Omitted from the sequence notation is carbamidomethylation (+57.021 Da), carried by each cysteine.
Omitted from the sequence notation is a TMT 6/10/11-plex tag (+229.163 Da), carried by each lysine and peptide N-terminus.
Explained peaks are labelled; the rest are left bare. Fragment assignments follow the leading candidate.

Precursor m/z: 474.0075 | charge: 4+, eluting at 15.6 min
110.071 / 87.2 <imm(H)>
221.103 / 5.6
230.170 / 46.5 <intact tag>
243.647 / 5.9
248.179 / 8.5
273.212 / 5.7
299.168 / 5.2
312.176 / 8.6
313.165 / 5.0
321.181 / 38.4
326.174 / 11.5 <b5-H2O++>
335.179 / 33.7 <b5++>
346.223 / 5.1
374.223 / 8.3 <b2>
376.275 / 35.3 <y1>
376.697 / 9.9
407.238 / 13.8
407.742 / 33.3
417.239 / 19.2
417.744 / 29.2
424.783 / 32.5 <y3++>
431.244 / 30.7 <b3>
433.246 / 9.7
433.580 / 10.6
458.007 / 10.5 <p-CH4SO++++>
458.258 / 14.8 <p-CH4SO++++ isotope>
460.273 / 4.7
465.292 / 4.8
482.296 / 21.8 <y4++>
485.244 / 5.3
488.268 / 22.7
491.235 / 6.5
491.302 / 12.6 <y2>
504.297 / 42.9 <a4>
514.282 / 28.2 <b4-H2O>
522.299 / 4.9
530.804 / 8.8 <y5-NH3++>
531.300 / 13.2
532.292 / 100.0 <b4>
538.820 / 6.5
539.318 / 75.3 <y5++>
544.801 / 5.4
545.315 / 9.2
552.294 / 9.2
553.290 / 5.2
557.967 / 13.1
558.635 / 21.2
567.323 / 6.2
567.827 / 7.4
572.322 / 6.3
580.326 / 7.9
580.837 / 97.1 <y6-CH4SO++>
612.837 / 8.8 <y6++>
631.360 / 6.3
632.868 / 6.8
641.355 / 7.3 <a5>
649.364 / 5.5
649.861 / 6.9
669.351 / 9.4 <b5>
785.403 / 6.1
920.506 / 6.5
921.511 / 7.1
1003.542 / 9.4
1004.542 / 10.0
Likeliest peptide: GSGTHM(ox)NDKDK
Assignment confidence: 0.99
Other candidates: none
Theoretical neutral mass: 1892.0030 Da
Precursor error: -1.1 ppm
Matched intensity: 62%
Backbone bonds with an ion: 9 of 10
Organism: Mus musculus
Precursor neutral mass: 1892.001 Da
Stretches of unproven order: G1-S2

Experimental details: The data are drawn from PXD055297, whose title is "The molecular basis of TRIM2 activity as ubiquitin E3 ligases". Species listed for the study: Homo sapiens and Mus musculus. Sample conditions: method: TMT isobaric labelling, high pH reversed-phase fractionation, nanoLC-MS/MS DDA; fraction: fraction 11. Proteins were subjected to digestion with trypsin. Peptides were fragmented with HCD.